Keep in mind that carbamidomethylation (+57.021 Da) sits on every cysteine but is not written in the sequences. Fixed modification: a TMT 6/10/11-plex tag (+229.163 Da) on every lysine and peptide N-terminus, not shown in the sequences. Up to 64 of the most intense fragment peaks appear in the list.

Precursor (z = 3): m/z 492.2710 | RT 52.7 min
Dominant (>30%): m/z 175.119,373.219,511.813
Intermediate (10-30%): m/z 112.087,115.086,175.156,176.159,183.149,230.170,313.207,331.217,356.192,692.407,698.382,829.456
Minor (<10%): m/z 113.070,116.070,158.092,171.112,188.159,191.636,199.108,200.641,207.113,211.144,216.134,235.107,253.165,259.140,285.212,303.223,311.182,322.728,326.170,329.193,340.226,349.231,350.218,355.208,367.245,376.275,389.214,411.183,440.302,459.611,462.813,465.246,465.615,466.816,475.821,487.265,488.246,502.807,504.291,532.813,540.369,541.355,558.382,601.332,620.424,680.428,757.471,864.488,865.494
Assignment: T(ph)PLRPLDPTR, 0.99
Calculated mass: 1473.7908 Da
Intensity explained: 49%
Cleavages seen: 6 of 9
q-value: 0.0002
Taxon: Homo sapiens
Precursor neutral mass: 1473.791 Da
Identified fragments: [(112.09, "immonium R-NH3"), (158.09, "y1-NH3"), (175.12, "y1"), (230.17, "whole tag"), (259.14, "y2-NH3"), (326.17, "int PLD"), (340.23, "b4-H3PO4^2"), (355.21, "y3-H2O"), (356.19, "y3-NH3"), (367.25, "int PLR"), (373.22, "y3"), (389.21, "b4^2"), (411.18, "b1"), (459.61, "precursor-H3PO4^3"), (488.25, "y4"), (502.81, "b7-H3PO4^2"), (532.81, "y9^2"), (601.33, "y5"), (692.41, "int PLRPLD"), (698.38, "y6")]

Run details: The sample comes from Homo sapiens. Recorded for this sample: material: biliary tract cancer cells; strain: KKU-213; time: 30 min; extract: Fe(III)-IMAC phosphopeptide enrichment. Digestion enzyme: trypsin. Instrument: Q Exactive.